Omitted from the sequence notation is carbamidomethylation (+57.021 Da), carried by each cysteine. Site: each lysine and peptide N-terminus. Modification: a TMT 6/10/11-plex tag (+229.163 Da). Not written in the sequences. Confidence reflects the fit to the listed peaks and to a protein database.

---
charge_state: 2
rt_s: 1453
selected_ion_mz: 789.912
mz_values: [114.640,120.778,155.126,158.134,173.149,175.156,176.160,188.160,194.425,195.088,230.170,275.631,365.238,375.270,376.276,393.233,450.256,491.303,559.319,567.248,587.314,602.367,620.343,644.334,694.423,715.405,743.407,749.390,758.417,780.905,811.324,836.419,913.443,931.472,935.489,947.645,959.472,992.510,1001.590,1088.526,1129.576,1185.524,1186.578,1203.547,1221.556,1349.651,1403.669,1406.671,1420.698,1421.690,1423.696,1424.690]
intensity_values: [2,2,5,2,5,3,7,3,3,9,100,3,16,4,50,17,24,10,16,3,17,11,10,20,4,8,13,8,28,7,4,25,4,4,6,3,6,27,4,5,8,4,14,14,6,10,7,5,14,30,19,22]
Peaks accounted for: y1 376.28; y2 491.30; y3 620.34; y4 749.39; y5 836.42; y6 935.49; y7 992.51; y8 1129.58; y9 1186.58; b1 393.23; b2 450.26; b3 587.31; b4 644.33; b5 743.41; b7 959.47; b8 1088.53; b9 1203.55; b9-18 1185.52; a1 365.24; a3 559.32; a5 715.41; precursor-18(2+) 780.91; internal GH 195.09; intact tag 230.17
Sequence: YGHGVSEEDK
Certainty: secure, 99%
Molecular formula: C63[13C]8H109N15[15N]2O23 | Monoisotopic mass: 1577.8091 Da | Cleavages seen: 9 of 9 | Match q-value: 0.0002 | Precursor neutral mass: 1577.809 Da | Order taken from the database: none

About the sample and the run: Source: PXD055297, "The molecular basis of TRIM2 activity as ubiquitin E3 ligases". Species listed for the study: Homo sapiens and Mus musculus. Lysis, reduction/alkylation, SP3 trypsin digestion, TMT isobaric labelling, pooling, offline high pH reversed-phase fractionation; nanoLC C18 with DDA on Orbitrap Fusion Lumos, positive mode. Proteins were subjected to digestion with trypsin. Note that fragmentation was by HCD.